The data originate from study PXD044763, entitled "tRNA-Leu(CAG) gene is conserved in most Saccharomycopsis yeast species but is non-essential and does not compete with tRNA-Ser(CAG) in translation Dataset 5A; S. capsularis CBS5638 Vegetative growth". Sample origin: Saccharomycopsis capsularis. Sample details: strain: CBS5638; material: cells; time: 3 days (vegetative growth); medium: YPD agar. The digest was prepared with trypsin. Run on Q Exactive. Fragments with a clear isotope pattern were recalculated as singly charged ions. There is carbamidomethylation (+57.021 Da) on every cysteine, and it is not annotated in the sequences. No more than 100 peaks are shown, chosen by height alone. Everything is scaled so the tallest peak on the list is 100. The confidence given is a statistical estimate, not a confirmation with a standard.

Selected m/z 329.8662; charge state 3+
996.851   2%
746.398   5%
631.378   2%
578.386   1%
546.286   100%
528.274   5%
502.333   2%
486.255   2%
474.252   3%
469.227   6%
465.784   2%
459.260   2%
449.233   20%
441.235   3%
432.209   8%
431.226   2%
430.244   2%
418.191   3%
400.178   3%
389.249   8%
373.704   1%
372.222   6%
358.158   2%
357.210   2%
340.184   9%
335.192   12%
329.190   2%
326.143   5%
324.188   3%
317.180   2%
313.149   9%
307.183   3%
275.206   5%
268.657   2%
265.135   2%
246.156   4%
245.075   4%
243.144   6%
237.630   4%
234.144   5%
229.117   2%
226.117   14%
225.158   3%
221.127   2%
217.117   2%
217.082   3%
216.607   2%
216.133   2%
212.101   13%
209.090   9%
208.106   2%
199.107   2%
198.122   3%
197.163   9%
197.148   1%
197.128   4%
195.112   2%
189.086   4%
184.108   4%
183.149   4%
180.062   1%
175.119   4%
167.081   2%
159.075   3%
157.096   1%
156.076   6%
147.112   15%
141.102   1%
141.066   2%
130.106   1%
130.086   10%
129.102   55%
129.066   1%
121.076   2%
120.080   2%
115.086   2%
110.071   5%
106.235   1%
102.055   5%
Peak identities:
* 147.112 = y1 +K
* 275.206 = y2 +K
* 389.249 = y3 +N
* 502.333 = y4 +I
* 631.378 = y5 +E
* 746.398 = y6 +D
* 373.704 = y6²⁺
* 430.244 = y7²⁺ +I
* 357.210 = b3 +KID
* 486.255 = b4 +E
* 129.102 = y1-H2O
* 130.086 = y1-NH3
* 372.222 = y3-NH3
* 307.183 = y5-H2O²⁺
* 225.158 = b2-NH3
* 340.184 = b3-NH3
* 469.227 = b4-NH3
* 324.188 = precursor-NH3³⁺
* 102.055 = Imm-E
* 130.106 = y1-H2O+i
Call: KIDEINKK
Match confidence: confident, 99%
Mods: none
Elemental formula: C43H78N12O14
Error: +0.7 ppm
Explained intensity: 31%
Protein: Uncharacterized protein (DASC09_023760, A0AAV5QK39)
Protein positions: 418-425
Stretches of unproven order: none